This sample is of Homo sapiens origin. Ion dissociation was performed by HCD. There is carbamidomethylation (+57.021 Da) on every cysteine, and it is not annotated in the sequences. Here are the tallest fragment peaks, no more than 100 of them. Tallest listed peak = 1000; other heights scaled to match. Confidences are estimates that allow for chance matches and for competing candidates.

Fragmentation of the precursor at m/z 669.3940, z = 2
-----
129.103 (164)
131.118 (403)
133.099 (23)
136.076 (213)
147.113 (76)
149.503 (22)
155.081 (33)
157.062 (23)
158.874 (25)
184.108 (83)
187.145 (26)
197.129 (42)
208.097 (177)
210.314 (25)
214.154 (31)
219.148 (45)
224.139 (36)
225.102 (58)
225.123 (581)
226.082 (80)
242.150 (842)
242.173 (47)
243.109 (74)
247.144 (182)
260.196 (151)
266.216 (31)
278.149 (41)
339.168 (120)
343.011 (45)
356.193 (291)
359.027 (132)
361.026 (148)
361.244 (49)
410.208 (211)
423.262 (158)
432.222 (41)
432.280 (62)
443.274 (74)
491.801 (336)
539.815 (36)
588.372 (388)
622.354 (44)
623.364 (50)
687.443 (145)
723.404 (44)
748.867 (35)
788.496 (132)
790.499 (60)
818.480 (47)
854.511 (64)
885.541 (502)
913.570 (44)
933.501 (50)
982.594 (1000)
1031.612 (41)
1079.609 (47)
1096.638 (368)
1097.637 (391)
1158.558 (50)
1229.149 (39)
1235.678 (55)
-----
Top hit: LQNPPTVGVATLK (very high, 99%)
PTMs: none
Error: +1.5 ppm
Cleavages seen: 9 of 12
Species: Homo sapiens
Precursor neutral mass: 1336.773 Da
Fragment assignments: 982.594 (y10), 242.150 (b2), 225.123 (b2-NH3), 885.541 (y9), 1097.637 (y11 iso1), 588.372 (y6), 1096.638 (y11), 491.801 (y10(2+)), 356.193 (b3), 129.103 (y1-H2O), 260.196 (y2), 687.443 (y7), 339.168 (b3-NH3), 147.113 (y1), 243.109 (internal-QN), 443.274 (y9(2+)), 432.280 (y4), 361.244 (y3), 1079.609 (y11-NH3), 224.139 (b2-H2O), 539.815 (y11-H2O(2+)), 214.154 (a2)